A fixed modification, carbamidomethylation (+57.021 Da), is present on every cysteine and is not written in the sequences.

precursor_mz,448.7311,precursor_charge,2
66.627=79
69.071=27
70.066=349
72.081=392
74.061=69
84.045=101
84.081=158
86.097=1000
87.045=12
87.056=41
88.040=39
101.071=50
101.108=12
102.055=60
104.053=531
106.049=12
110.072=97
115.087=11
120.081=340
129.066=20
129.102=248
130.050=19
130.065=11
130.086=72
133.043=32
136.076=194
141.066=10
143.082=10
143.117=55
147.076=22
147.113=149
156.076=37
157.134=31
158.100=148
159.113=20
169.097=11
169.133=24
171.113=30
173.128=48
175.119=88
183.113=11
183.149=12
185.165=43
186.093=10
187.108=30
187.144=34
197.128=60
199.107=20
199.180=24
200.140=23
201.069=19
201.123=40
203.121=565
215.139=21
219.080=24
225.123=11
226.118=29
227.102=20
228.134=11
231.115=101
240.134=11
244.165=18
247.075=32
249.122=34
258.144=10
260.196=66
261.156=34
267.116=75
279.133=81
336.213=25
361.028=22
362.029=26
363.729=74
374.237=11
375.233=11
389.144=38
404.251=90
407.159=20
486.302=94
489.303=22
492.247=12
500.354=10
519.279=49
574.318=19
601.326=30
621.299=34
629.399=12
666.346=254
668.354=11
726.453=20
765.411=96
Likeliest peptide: MVFDGSIK (99%)
Mods: none
Elemental formula: C40H65N9O12S
Explained intensity: 61%
Bond coverage: 6 of 7
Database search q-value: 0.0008
Source protein: Uncharacterized protein (GL50803_00137753, A8BYT7)
Taxon: Giardia intestinalis
Observed mass: 895.448 Da
Fragment ions:
| m/z | ion |
|---|---|
| 72.081 | Imm-V |
| 84.081 | Imm-K-NH3 |
| 86.097 | Imm-L/I |
| 88.040 | Imm-D |
| 101.108 | Imm-K |
| 104.053 | Imm-M |
| 120.081 | Imm-F |
| 129.102 | y1-H2O |
| 130.086 | y1-NH3 |
| 147.113 | y1 |
| 173.128 | SI-CO internal |
| 183.113 | SI-H2O internal |
| 201.123 | SI internal |
| 203.121 | a2 |
| 231.115 | b2 |
| 240.134 | GSI-H2O internal |
| 258.144 | GSI internal |
| 260.196 | y2 |
| 404.251 | y4 |
| 407.159 | FDGS internal |
| 519.279 | y5 |
| 666.346 | y6 |
| 765.411 | y7 |

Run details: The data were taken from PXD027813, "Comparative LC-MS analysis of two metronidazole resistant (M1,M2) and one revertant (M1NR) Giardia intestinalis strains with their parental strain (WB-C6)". Species: Giardia lamblia ATCC 50803. The sample: material: trophozoite cells; medium: TYI-S-33; strain: WB-C6; genotype: parental, metronidazole sensitive. Digestion of the proteins employed trypsin. Instrument: Q Exactive Plus; fragmentation: HCD.